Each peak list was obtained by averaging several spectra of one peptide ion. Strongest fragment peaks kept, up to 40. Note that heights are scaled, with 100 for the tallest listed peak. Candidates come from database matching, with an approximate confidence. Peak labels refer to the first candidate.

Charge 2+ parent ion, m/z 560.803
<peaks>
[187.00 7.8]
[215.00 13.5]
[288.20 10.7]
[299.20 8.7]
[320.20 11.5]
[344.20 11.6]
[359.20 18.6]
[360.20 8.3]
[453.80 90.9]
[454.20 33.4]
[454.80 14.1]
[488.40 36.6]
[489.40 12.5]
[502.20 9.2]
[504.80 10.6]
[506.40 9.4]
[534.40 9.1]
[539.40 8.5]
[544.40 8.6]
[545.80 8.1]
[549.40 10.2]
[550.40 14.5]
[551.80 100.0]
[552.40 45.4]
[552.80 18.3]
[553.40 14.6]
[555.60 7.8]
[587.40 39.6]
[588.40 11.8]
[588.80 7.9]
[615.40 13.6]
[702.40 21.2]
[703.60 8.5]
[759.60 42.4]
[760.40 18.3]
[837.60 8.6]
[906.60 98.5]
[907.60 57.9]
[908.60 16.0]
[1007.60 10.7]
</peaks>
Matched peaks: 551.80 [parent-H2O++], 906.60 [y8+], 453.80 [y8++], 907.60 [y8+ isotope], 759.60 [y7+], 587.40 [y5+], 488.40 [y4+], 702.40 [y6+], 359.20 [y3+], 760.40 [y7+ isotope], 615.40 [b6-H2O+], 215.00 [b2+], 489.40 [y4+ isotope], 588.40 [y5+ isotope], 344.20 [b3-H2O+], 288.20 [y2+], 1007.60 [y9+], 534.40 [b5+], 703.60 [y6+ isotope], 187.00 [a2+]
Possible sequences: {"LTFGDVEALR": "secure"}
Modified residues: none
Matched intensity: 70%
Bond coverage: 8 of 9
Stretches of unproven order: L9-R10

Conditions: organism=Danio rerio. Fragmentation | CID. Fragment m/z values are accurate only to about 0.5.